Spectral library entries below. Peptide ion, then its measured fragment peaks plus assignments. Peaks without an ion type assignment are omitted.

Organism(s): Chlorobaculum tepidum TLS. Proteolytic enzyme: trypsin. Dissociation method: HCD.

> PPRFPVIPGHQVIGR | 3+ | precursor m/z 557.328
  232.140=20 y2+
  298.170=24 b5++
  347.705=20 b6++
  355.208=18 y6++
  432.246=71 y8++
  444.292=30 y4+
  572.350=38 y5+
  694.403=62 b6+
  779.496=27 a7+
  807.485=69 b7+
  863.484=100 y8+
  961.568=27 b9+
Match probability: 99%

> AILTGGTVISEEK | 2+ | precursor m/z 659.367
  185.128=100 b2+
  216.097=13 int(TGG)
  258.145=23 y2-H2O+
  276.155=18 y2+
  298.213=18 b3+
  492.230=45 y4+
  605.315=32 y5+
  704.381=12 y6+
  862.448=12 y8+
  919.472=73 y9+
  1020.520=89 y10+
  1133.606=33 y11+
Match probability: 99%

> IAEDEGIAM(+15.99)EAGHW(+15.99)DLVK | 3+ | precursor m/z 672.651
  185.128=99 b2+
  242.150=15 int(GIA)
  246.181=24 y2+
  302.098=48 int(DEG)
  316.114=35 int(AED)
  348.123=16 int(AM(+15.99)E)
  359.265=18 y3+
  474.293=17 y4+
  587.266=14 a6+
  615.263=17 b6+
  644.803=26 y11++
  658.356=100 y5-H2O+
  676.364=13 y5+
  729.855=15 y13++
  813.424=13 y6+
  870.445=40 y7+
  941.484=52 y8+
  1052.515=23 y9-H2O+
  1070.521=51 y9+
  1153.564=23 y10-CH4SO+
  1217.561=25 y10+
  1224.599=79 y11-CH4SO+
  1288.597=60 y11+
Match probability: 90%

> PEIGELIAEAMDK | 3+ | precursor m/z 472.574
  199.108=21 a2+
  201.087=42 int(AE)
  227.102=66 b2+
  244.129=21 y2-H2O+
  262.139=54 y2+
  272.124=27 int(AEA)
  300.155=38 int(EIG)
  318.112=19 int(AMD)
  340.187=41 b3+
  393.180=32 y3+
  464.217=63 y4+
  498.259=20 a5+
  526.250=60 b5+
  575.250=13 y5-H2O+
  593.261=32 y5+
  611.339=33 a6+
  639.335=53 b6+
  664.296=100 y6+
Match probability: 99%

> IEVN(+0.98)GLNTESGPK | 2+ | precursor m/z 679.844
  187.108=3 int(VN(+0.98)-CO)
  215.102=6 int(VN(+0.98))
  215.139=75 a2+
  216.098=4 int(NT)
  243.134=100 b2+
  244.165=9 y2+
  272.124=4 int(VN(+0.98)G)
  286.138=4 int(N(+0.98)GL)
  301.187=13 y3+
  388.219=29 y4+
  499.249=4 y5-H2O+
  517.263=10 y5+
  618.310=16 y6+
  714.340=4 y7-H2O+
  715.326=6 y7-NH3+
  732.353=43 y7+
  845.438=15 y8+
  884.446=5 y9-H2O+
  902.460=65 y9+
  999.476=11 y10-H2O+
  1017.487=75 y10+
  1098.545=8 y11-H2O+
  1116.556=77 y11+
  1227.583=7 y12-H2O+
  1245.598=18 y12+
Match probability: 99%